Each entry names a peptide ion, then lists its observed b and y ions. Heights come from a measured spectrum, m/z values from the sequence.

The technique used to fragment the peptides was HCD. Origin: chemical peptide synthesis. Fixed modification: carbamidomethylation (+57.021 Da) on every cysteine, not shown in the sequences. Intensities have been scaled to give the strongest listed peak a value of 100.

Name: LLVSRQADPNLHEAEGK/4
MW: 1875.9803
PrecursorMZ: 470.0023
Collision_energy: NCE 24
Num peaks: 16
147.113 2 y_1
204.134 4 y_2
227.175 13 b_2
335.661 1 y_6^2
392.203 1 y_7^2
404.214 1 y_4
497.751 26 y_9^2
517.922 13 y_14^3
533.257 2 y_5
550.945 100 y_15^3
555.265 1 y_10^2
577.632 1 b_16^3
588.639 27 y_16^3
590.783 1 y_11^2
670.315 2 y_6
783.400 1 y_7

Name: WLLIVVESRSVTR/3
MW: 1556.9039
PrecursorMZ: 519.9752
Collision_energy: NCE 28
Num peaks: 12
175.119 4 y_1
300.171 14 b_2
353.204 5 y_6^2
413.255 4 b_3
417.725 2 y_7^2
467.259 4 y_8^2
516.793 17 y_9^2
526.339 1 b_4
573.336 33 y_10^2
629.878 100 y_11^2
641.880 2 b_11^2
686.420 26 y_12^2

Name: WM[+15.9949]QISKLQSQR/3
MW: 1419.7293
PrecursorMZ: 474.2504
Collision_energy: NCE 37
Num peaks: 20
175.119 29 y_1
259.638 1 y_4^2
303.178 9 y_2
316.180 2 y_5^2
334.122 15 b_2
380.227 13 y_6^2
390.210 65 y_3
423.743 24 y_7^2
462.181 5 b_3
480.285 12 y_8^2
518.268 96 y_4
544.315 5 y_9^2
575.265 2 b_4
617.832 7 y_10^2
631.352 100 y_5
662.297 1 b_5
759.447 26 y_6
846.479 87 y_7
959.563 27 y_8
1087.622 2 y_9

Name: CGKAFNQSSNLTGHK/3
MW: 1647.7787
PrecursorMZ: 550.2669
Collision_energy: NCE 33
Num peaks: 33
147.113 19 y_1
218.059 12 b_2
278.166 4 y_5^2
282.634 2 b_5^2
284.172 22 y_2
335.188 5 y_6^2
339.655 34 b_6^2
341.193 32 y_3
346.154 13 b_3
378.704 14 y_7^2
403.684 34 b_7^2
417.191 19 b_4
422.220 11 y_8^2
442.241 70 y_4
447.200 11 b_8^2
486.249 2 y_9^2
543.270 3 y_10^2
547.738 4 b_10^2
555.325 40 y_5
564.260 42 b_5
604.280 4 b_11^2
616.805 2 y_11^2
669.368 57 y_6
678.303 34 b_6
716.371 7 y_13^2
744.881 4 y_14^2
756.400 100 y_7
806.361 11 b_7
843.432 86 y_8
893.393 4 b_8
971.490 7 y_9
980.425 2 b_9
1094.468 4 b_10

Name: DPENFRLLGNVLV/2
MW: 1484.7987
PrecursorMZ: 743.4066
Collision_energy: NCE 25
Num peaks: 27
118.086 1 y_1
213.087 2 b_2
231.170 36 y_2
330.239 3 y_3
342.130 4 b_3
436.717 1 b_7^2
444.282 1 y_4
456.173 3 b_4
493.259 2 b_8^2
521.769 2 b_9^2
578.791 62 b_10^2
603.241 2 b_5
628.325 100 b_11^2
684.867 23 b_12^2
685.893 1 y_12^2
727.471 1 y_7
759.342 2 b_6
872.426 4 b_7
883.572 2 y_8
985.510 12 b_8
1030.641 2 y_9
1042.532 3 b_9
1144.684 2 y_10
1156.575 13 b_10
1255.643 26 b_11
1273.726 1 y_11
1368.727 1 b_12

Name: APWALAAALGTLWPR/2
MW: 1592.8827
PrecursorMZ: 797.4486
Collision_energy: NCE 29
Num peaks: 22
169.097 13 b_2
175.119 6 y_1
272.172 25 y_2
355.176 55 b_3
426.214 49 b_4
458.251 13 y_3
539.298 36 b_5
571.335 6 y_4
610.335 28 b_6
672.383 10 y_5
681.372 20 b_7
729.404 49 y_6
752.409 15 b_8
761.930 4 y_14^2
842.488 40 y_7
865.493 6 b_9
913.525 56 y_8
984.562 83 y_9
1055.600 100 y_10
1168.684 44 y_11
1239.721 31 y_12
1425.800 15 y_13

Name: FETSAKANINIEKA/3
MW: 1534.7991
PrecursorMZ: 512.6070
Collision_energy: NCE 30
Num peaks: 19
218.150 24 y_2
277.118 45 b_2
347.193 10 y_3
378.166 4 b_3
460.277 7 y_4
500.793 9 y_9^2
536.311 9 y_10^2
538.772 2 b_10^2
574.320 13 y_5
579.828 16 y_11^2
630.351 100 y_12^2
687.404 6 y_6
694.873 23 y_13^2
801.446 9 y_7
849.410 3 b_8
872.484 13 y_8
1000.579 4 y_9
1071.616 2 y_10
1076.537 2 b_10

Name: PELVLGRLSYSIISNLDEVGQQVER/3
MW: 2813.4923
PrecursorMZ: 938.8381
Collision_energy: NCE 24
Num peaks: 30
175.119 29 y_1
227.103 19 b_2
304.162 24 y_2
340.187 17 b_3
403.230 15 y_3
439.255 10 b_4
531.289 24 y_4
608.340 41 b_11^2
664.882 29 b_12^2
716.369 100 y_6
721.424 21 b_13^2
743.878 15 y_13^2
764.940 17 b_14^2
800.420 15 y_14^2
815.437 37 y_7
821.962 15 b_15^2
878.504 55 b_16^2
925.468 15 y_16^2
936.017 27 b_17^2
944.480 32 y_8
1000.539 36 b_18^2
1050.073 18 b_19^2
1059.506 69 y_9
1103.577 21 y_19^2
1128.641 18 b_10
1172.591 45 y_10
1206.642 36 b_22^2
1286.634 35 y_11
1294.706 28 y_23^2
1373.666 31 y_12

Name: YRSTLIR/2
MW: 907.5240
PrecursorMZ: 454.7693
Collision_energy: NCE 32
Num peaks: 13
175.119 95 y_1
254.629 1 b_4^2
288.203 7 y_2
311.171 2 b_5^2
320.172 15 b_2
373.238 10 y_6^2
401.287 6 y_3
407.204 3 b_3
502.335 13 y_4
508.251 14 b_4
589.367 100 y_5
621.336 76 b_5
734.420 42 b_6

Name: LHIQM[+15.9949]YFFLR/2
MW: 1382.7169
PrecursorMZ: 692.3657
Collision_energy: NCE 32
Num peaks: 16
175.119 7 y_1
251.150 100 b_2
288.203 2 y_2
364.234 25 b_3
435.271 4 y_3
492.293 3 b_4
582.340 5 y_4
635.824 28 y_9^2
639.328 1 b_5
745.403 10 y_5
802.392 1 b_6
892.439 7 y_6
949.460 1 b_7
1020.497 26 y_7
1096.528 2 b_8
1133.581 35 y_8

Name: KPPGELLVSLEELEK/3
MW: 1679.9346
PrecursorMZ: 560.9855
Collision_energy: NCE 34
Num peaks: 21
147.113 9 y_1
226.155 5 b_2
276.155 14 y_2
311.682 3 b_6^2
368.224 4 b_7^2
380.708 1 y_6^2
389.239 17 y_3
417.758 1 b_8^2
424.224 1 y_7^2
461.274 1 b_9^2
509.272 18 b_5
518.282 19 y_4
622.356 75 b_6
647.325 46 y_5
735.440 94 b_7
760.409 30 y_6
834.508 14 b_8
847.441 100 y_7
921.540 7 b_9
946.509 32 y_8
1059.593 2 y_9

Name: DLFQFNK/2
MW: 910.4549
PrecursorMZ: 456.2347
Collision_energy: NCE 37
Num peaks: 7
147.113 83 y_1
229.118 70 b_2
261.156 97 y_2
376.187 38 b_3
408.224 100 y_3
536.283 24 y_4
683.351 45 y_5